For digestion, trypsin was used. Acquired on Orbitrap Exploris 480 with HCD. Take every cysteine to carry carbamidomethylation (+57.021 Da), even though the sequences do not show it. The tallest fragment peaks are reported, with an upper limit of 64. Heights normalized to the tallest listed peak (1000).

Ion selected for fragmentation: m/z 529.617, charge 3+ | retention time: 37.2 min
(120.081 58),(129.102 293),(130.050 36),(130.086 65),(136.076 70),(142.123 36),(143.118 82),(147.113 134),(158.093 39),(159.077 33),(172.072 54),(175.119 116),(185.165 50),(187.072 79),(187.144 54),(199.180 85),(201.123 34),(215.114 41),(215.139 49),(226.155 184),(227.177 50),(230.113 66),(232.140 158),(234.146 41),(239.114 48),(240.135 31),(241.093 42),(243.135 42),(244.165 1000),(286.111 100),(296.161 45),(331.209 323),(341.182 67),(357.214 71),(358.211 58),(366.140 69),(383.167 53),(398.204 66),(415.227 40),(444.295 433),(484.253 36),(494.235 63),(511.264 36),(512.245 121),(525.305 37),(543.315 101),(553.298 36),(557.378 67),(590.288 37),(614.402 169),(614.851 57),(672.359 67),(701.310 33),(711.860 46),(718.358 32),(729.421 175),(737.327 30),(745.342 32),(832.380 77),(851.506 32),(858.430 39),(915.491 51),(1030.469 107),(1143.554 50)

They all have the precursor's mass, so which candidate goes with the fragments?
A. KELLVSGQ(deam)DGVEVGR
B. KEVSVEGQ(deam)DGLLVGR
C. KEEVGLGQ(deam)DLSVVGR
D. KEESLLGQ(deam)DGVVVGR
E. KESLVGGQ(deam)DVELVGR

KEVSVEGQ(deam)DGLLVGR, candidate B.

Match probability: 98%
Fragment matches: 158.093 y1-NH3, 175.119 y1, 215.114 y2-NH3, 232.140 y2, 240.135 b2-H2O, 331.209 y3, 357.214 b3, 444.295 y4, 525.305 b5-H2O, 543.315 b5, 557.378 y5, 614.402 y6, 672.359 b6, 729.421 y7, 858.430 b8, 915.491 y9, 1030.469 b10, 1143.554 b11